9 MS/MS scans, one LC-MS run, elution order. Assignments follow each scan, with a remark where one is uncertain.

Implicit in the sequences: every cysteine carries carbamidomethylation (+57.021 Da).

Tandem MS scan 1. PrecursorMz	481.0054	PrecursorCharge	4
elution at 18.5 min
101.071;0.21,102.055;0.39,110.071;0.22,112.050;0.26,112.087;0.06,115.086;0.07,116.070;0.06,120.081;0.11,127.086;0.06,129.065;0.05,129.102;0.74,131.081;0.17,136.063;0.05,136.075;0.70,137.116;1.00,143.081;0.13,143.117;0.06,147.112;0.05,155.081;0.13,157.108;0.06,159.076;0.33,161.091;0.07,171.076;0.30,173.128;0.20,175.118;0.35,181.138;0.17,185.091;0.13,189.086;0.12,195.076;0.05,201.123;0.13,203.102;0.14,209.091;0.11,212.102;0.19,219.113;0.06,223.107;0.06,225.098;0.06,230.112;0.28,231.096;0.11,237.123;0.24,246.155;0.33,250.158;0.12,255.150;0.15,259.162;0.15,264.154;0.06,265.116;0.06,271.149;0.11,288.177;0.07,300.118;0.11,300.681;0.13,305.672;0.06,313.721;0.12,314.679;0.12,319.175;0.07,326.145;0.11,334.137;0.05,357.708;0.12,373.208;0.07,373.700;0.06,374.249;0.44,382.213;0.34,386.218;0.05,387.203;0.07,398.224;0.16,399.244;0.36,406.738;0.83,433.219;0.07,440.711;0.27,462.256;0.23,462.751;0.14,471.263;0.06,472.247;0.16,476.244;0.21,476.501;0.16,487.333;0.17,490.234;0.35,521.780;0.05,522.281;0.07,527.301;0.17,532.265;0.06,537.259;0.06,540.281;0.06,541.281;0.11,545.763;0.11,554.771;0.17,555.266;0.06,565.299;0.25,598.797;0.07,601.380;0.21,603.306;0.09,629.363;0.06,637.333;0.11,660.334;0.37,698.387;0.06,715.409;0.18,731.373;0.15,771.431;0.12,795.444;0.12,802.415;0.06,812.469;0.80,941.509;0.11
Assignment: RNKQTYSTEPNNLKAR selected as M+1
Chance of being right: 0.90
Close rivals: none in contention
Interpreted peaks: 175.118 y1; 246.155 y2; 374.249 y3; 487.333 y4; 601.380 y5; 812.469 y7; 406.738 y7^2; 941.509 y8; 471.263 y8^2; 521.780 y9^2; 565.299 y10^2; 271.149 b2; 399.244 b3; 527.301 b4; 264.154 b4^2; 314.679 b5^2; 554.771 b9^2; 157.108 y1-H2O; 698.387 y6-NH3; 795.444 y7-NH3; 398.224 y7-NH3^2; 462.256 y8-H2O^2; 462.751 y8-NH3^2; 255.150 b4-H2O^2; 305.672 b5-H2O^2; 387.203 b6-H2O^2; 545.763 b9-H2O^2; 476.501 precursor-NH3^4; 161.091 ST-CO internal; 171.076 ST-H2O internal; 189.086 ST internal; 203.102 TE-CO internal; 212.102 PN internal; 230.112 QT internal; 231.096 TE internal; 237.123 TY-CO internal; 265.116 TY internal; 326.145 PNN internal; 472.247 NKQT internal; 101.071 imm Q; 102.055 imm E; 112.087 imm R-NH3; 136.075 imm Y; 522.281 y9^2 iso1

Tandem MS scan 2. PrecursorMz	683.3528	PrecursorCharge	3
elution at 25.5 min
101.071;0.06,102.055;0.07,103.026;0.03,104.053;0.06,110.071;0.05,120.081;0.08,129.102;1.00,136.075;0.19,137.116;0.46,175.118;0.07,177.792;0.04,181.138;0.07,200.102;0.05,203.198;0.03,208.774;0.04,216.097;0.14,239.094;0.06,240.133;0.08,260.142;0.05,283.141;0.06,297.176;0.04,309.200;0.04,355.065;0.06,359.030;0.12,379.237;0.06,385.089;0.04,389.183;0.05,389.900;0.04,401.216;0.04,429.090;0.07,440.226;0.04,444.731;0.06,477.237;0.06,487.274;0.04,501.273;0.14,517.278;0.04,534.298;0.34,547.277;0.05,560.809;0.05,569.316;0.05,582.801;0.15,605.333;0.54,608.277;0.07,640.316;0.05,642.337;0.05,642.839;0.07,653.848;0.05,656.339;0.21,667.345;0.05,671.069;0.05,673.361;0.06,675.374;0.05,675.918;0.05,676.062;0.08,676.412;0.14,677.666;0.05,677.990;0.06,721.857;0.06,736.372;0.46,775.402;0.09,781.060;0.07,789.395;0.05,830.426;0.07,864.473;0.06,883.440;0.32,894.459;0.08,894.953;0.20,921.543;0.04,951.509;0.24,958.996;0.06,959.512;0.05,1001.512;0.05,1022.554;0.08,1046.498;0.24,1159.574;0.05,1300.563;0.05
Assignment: MKEKQDKIYFMAGSSRK selected as M+1
Chance of being right: 0.90
Close rivals: none in contention
Interpreted peaks: 534.298 y5; 605.333 y6; 736.372 y7; 883.440 y8; 1046.498 y9; 894.459 y15^2; 260.142 b2; 389.183 b3; 517.278 b4; 444.731 b7^2; 501.273 b8^2; 582.801 b9^2; 656.339 b10^2; 721.857 b11^2; 129.102 y1-H2O; 216.097 AGS internal; 101.071 imm Q; 102.055 imm E; 104.053 imm M; 120.081 imm F; 136.075 imm Y; 894.953 y15^2 iso1

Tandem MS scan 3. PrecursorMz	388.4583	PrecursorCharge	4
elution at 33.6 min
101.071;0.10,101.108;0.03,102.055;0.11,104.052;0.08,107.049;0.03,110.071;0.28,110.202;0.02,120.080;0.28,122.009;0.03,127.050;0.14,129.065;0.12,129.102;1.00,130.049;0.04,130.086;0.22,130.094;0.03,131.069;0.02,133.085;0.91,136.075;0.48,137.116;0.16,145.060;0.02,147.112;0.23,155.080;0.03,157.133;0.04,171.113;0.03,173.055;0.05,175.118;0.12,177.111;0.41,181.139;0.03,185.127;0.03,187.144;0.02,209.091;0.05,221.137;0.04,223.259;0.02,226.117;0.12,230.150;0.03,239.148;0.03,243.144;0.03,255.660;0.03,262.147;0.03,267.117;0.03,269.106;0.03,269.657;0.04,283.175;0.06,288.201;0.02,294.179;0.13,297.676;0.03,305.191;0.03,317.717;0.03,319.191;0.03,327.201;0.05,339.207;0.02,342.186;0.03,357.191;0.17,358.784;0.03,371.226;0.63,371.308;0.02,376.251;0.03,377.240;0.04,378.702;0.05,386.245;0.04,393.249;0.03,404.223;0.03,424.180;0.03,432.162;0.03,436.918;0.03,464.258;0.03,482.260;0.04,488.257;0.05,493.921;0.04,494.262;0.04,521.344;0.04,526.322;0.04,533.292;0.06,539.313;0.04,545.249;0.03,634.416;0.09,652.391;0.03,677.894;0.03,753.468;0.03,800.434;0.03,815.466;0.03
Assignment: AGDNKYMHLKVFK
Chance of being right: 0.99
Close rivals: none in contention
Interpreted peaks: 147.112 y1; 294.179 y2; 393.249 y3; 521.344 y4; 317.717 y5^2; 386.245 y6^2; 533.292 y8^2; 129.065 b2; 129.102 y1-H2O; 130.086 y1-NH3; 101.071 a2; 545.249 YMHL internal; 101.108 imm K; 104.052 imm M; 110.071 imm H; 120.080 imm F; 136.075 imm Y

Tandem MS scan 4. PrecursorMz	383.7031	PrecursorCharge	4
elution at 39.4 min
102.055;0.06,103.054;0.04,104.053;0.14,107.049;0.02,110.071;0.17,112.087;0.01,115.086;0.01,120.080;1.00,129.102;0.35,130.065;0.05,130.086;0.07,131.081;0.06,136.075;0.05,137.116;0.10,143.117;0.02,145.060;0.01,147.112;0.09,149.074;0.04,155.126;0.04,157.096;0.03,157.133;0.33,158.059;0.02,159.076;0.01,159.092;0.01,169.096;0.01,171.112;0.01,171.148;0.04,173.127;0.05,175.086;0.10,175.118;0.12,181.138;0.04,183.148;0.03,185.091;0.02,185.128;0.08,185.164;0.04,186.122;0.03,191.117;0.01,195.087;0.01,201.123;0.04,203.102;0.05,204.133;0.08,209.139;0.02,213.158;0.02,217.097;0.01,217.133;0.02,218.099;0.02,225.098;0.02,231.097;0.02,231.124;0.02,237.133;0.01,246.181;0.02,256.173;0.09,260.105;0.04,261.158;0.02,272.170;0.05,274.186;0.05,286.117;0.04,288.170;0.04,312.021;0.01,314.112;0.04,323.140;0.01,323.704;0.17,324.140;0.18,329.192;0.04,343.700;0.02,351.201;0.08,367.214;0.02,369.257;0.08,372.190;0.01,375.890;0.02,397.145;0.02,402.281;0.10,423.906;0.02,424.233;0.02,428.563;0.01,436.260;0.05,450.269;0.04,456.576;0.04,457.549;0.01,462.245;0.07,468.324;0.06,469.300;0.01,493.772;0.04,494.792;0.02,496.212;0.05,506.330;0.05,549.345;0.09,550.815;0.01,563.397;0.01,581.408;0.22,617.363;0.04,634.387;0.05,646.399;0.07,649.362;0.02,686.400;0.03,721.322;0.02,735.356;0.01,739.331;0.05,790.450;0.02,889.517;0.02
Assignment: FN(+0.98)GSHVVGSPFKVR
Chance of being right: 0.99
Close rivals: none in contention
Interpreted peaks: 175.118 y1; 274.186 y2; 402.281 y3; 549.345 y4; 646.399 y5; 323.704 y5^2; 367.214 y6^2; 790.450 y7; 889.517 y8; 494.792 y9^2; 375.890 y10^3; 423.906 y12^3; 462.245 y13^3; 256.173 y2-H2O; 436.260 y8-H2O^2; 397.145 N(+0.98)GSH internal; 110.071 imm H; 112.087 imm R-NH3; 120.080 imm F

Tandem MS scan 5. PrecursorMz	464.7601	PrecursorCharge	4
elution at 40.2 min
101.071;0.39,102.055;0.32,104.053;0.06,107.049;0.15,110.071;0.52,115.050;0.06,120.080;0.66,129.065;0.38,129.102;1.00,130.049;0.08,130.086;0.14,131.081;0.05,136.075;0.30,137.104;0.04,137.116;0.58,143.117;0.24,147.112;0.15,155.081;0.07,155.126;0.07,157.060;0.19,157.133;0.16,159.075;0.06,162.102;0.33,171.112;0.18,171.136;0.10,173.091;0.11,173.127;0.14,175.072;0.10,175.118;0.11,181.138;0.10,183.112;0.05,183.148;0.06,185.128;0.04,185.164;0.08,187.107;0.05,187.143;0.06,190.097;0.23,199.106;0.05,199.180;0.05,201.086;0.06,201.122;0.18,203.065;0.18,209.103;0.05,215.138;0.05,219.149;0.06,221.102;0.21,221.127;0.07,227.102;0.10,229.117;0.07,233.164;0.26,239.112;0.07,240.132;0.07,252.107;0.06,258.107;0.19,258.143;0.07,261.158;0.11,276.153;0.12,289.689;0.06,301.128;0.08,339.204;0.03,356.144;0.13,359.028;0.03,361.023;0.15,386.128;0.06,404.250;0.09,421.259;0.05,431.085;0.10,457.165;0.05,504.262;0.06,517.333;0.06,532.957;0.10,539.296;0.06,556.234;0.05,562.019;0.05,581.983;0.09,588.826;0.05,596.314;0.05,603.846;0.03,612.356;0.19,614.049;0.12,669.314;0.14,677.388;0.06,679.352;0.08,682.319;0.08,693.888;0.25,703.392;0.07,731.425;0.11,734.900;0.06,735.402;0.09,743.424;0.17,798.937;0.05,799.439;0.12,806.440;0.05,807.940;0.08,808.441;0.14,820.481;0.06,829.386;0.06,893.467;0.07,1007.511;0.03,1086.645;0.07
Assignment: IGAEVYHNLKN(+0.98)VIKEK
Chance of being right: 0.95
Close rivals: IGAEVYHN(+0.98)LKNVIKEK, 0.05
Same sequence; the site is what is uncertain.
Interpreted peaks, taking the likeliest candidate: 147.112 y1; 276.153 y2; 404.250 y3; 517.333 y4; 731.425 y6; 1086.645 y9; 612.356 y10^2; 693.888 y11^2; 743.424 y12^2; 807.940 y13^2; 171.112 b2; 129.102 y1-H2O; 130.086 y1-NH3; 258.143 y2-H2O; 421.259 y7-H2O^2; 603.846 y10-NH3^2; 734.900 y12-NH3^2; 798.937 y13-H2O^2; 799.439 y13-NH3^2; 143.117 a2; 258.107 GAE internal; 102.055 imm E; 110.071 imm H; 136.075 imm Y; 735.402 y12-NH3^2 iso1; 808.441 y13^2 iso1

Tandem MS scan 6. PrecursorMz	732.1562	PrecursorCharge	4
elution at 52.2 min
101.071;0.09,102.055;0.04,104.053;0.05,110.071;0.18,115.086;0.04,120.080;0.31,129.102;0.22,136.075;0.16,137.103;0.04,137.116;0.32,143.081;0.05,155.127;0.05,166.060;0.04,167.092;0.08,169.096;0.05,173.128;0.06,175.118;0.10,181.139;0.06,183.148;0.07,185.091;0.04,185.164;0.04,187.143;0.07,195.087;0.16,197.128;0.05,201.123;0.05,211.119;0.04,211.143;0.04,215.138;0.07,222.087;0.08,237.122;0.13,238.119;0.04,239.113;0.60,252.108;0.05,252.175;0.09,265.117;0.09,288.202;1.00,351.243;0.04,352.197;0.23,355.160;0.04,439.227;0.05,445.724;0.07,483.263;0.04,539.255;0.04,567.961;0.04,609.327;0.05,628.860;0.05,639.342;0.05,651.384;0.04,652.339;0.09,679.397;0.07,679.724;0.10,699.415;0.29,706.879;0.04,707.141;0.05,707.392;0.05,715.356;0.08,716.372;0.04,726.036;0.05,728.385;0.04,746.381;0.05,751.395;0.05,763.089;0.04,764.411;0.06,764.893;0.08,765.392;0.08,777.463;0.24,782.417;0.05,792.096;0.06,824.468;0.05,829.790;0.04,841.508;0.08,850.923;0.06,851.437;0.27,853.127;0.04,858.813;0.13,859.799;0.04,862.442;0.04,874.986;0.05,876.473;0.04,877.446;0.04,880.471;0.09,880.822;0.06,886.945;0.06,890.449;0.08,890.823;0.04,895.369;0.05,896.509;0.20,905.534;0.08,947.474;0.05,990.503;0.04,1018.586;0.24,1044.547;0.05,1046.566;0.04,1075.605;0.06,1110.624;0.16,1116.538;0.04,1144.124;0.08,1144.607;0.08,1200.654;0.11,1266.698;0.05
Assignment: THLSLSHNPEQKGVPTGFILPIRDIR
Chance of being right: 0.99
Close rivals: none in contention
Interpreted peaks: 175.118 y1; 288.202 y2; 699.415 y12^2; 777.463 y14^2; 841.508 y15^2; 905.534 y16^2; 1018.586 y18^2; 679.397 y18^3; 1075.605 y19^2; 1144.124 y20^2; 763.089 y20^3; 792.096 y21^3; 829.790 y22^3; 858.813 y23^3; 896.509 y24^3; 239.113 b2; 352.197 b3; 439.227 b4; 639.342 b6; 890.449 b8; 445.724 b8^2; 1116.538 b10; 715.356 b13^2; 764.893 b14^2; 211.119 a2; 173.128 LS-CO internal; 183.148 LP-CO internal; 197.128 VP internal; 201.123 LS internal; 211.143 LP internal; 252.108 HN internal; 355.160 PEQ internal; 101.071 imm Q; 102.055 imm E; 110.071 imm H; 120.080 imm F; 765.392 b14^2 iso1

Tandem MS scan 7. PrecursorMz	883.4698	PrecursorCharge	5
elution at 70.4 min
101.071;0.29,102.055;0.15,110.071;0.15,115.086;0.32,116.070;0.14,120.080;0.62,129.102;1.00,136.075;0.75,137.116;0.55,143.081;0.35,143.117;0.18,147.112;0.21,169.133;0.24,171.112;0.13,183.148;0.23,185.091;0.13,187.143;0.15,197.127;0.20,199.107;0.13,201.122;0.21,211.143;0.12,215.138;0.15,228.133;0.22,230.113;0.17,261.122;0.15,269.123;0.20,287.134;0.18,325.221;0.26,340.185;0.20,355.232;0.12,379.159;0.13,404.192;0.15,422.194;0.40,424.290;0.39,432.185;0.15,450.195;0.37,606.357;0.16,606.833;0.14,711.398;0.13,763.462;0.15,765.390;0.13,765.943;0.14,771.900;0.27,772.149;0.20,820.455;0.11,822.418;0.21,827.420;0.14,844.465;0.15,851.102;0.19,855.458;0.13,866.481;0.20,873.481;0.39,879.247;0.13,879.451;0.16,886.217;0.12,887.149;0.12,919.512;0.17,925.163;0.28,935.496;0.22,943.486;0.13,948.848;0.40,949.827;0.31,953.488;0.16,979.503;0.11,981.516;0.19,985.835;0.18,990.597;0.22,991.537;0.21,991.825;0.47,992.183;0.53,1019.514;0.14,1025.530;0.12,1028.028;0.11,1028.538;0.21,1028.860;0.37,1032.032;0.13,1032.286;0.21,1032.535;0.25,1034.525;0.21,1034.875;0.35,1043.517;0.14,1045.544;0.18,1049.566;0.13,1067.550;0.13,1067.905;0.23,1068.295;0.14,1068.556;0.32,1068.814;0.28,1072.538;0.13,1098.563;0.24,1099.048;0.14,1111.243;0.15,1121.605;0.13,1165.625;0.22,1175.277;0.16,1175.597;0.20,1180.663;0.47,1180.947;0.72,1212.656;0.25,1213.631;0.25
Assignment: AASGYPVKVPLEVQEADEAKLQQTEAELRKVDEAIALFQK selected as M+1
Chance of being right: 0.80
Close rivals: none in contention
Interpreted peaks: 147.112 y1; 606.357 y5; 919.512 y8; 765.943 y13^2; 1165.625 y20^2; 925.163 y24^3; 948.848 y25^3; 1034.525 y27^3; 1067.550 y28^3; 1213.631 y32^3; 143.081 b2; 230.113 b3; 287.134 b4; 450.195 b5; 873.481 b9; 1212.656 b12; 606.833 b12^2; 1098.563 b21^2; 129.102 y1-H2O; 269.123 b4-H2O; 432.185 b5-H2O; 855.458 b9-H2O; 953.488 b10-NH3; 711.398 b14-H2O^2; 115.086 a2; 325.221 PVK internal; 340.185 PLE internal; 379.159 ASGY internal; 424.290 PVKV internal; 101.071 imm Q; 102.055 imm E; 120.080 imm F; 136.075 imm Y

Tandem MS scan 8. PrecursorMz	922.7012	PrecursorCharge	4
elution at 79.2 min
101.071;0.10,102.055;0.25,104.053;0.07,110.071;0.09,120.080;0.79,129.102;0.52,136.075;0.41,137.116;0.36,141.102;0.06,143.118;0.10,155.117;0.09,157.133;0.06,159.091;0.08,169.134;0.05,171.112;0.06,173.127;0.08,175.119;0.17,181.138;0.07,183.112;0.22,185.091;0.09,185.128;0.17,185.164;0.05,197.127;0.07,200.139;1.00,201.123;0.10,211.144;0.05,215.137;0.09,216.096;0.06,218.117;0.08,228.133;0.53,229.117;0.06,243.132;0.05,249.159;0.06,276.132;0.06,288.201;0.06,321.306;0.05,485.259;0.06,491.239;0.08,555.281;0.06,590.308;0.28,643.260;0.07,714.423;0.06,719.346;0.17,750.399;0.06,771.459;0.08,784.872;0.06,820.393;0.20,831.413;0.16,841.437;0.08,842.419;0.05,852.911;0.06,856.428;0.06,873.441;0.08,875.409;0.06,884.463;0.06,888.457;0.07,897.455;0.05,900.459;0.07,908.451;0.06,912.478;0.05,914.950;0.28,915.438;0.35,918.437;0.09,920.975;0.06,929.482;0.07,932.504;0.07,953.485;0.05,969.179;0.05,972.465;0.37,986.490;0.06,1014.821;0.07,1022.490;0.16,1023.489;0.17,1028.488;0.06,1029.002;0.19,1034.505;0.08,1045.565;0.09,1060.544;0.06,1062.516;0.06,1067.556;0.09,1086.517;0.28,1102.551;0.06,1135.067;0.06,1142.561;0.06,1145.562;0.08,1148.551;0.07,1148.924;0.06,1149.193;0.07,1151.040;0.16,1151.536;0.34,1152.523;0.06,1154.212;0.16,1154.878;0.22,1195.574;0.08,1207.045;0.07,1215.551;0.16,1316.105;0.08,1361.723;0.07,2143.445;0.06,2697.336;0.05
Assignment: NLSTATKNLDSLEEDLDFLRDQFTTTEVNMAR
Chance of being right: 0.90
Close rivals: none in contention
Interpreted peaks: 175.119 y1; 491.239 y4; 590.308 y5; 719.346 y6; 820.393 y7; 1022.490 y9; 784.872 y13^2; 914.950 y15^2; 972.465 y16^2; 1029.002 y17^2; 1086.517 y18^2; 1151.040 y19^2; 1215.551 y20^2; 1154.212 y30^3; 228.133 b2; 1145.562 b11; 1151.536 y10-H2O; 1152.523 y10-NH3; 1207.045 y20-NH3^2; 200.139 a2; 918.437 precursor-NH3^4; 173.127 LS-CO internal; 183.112 LS-H2O internal; 201.123 LS internal; 215.137 LE-CO internal; 229.117 LD internal; 243.132 LE internal; 276.132 QF internal; 101.071 imm Q; 102.055 imm E; 104.053 imm M; 120.080 imm F; 1023.489 y9 iso1

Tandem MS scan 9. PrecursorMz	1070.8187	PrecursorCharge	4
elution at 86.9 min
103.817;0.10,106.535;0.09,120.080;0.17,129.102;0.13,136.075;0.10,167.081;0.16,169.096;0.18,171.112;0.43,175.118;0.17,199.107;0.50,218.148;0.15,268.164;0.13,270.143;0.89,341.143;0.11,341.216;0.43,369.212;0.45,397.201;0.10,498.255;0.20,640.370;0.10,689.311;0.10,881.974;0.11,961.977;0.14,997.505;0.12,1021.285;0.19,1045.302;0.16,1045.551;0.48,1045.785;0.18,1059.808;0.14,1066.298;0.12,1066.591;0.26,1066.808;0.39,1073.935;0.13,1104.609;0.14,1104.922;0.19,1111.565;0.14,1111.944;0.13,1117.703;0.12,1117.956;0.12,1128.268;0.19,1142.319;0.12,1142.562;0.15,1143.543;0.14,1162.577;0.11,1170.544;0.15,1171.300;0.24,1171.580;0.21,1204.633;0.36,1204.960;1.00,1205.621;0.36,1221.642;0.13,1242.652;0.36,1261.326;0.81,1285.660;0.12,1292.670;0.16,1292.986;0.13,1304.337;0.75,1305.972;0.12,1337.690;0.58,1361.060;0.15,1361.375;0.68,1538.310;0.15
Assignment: TPAVEGLTEAEEEELRAELTKVEEEIVTLRQVLAAKER selected as M+1
Chance of being right: 0.55
Close rivals: none in contention
Interpreted peaks: 175.118 y1; 1204.633 y31^3; 1261.326 y33^3; 1304.337 y34^3; 1361.060 y36^3; 1045.302 y37^4; 199.107 b2; 270.143 b3; 369.212 b4; 498.255 b5; 171.112 a2; 341.216 a4; 1066.298 precursor-NH3^4; 268.164 PAV internal; 1045.551 y37^4 iso1; 1204.960 y31^3 iso1

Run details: The sample analysed here came from Homo sapiens. The digesting enzyme was trypsin. Fragmentation technique: HCD.